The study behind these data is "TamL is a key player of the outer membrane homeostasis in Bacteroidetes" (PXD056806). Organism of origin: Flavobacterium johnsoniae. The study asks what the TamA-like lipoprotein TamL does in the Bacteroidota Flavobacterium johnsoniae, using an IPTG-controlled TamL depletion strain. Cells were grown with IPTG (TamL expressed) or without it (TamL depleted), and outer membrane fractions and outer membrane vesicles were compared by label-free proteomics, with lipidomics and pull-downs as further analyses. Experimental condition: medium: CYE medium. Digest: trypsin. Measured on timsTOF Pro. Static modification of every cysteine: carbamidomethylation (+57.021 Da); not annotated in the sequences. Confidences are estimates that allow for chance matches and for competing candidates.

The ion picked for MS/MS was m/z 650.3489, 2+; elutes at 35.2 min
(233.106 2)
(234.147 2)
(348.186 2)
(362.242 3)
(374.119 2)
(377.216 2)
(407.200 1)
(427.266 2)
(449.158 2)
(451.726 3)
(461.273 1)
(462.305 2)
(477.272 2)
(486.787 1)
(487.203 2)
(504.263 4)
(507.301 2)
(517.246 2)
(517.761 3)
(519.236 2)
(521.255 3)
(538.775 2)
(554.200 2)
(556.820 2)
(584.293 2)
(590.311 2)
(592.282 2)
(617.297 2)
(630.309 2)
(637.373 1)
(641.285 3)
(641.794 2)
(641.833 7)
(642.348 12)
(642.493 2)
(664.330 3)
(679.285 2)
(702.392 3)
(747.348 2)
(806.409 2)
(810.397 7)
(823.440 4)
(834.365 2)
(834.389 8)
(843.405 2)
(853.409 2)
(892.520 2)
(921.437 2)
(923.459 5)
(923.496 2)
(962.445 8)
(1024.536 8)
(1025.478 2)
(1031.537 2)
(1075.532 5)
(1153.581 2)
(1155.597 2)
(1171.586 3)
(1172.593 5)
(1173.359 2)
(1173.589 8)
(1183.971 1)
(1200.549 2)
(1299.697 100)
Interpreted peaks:
mz,ion
234.147,y2
362.242,y3
477.272,y4
592.282,y5
810.397,y7
923.496,y8
1024.536,y9
1171.586,y10
377.216,b3
637.373,b5
823.440,b7
1153.581,b10
504.263,y9-NH3++
806.409,b7-NH3
921.437,b8-NH3
641.833,prec-NH3++
1299.697,prec
Match: KFTLFADDKSK
Probability: 99%
Mods: none; Monoisotopic mass: 1298.6871 Da; Precursor error: -2.9 ppm; Intensity explained: 54%; Cleavages seen: 10 of 10; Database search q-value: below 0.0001; From protein: Putative auto-transporter adhesin, head GIN domain (SAMN05444388_103180, A0A1M5KRB3); Protein's organism: Flavobacterium johnsoniae; Observed mass: 1298.683 Da; Residues whose order the peaks leave open: none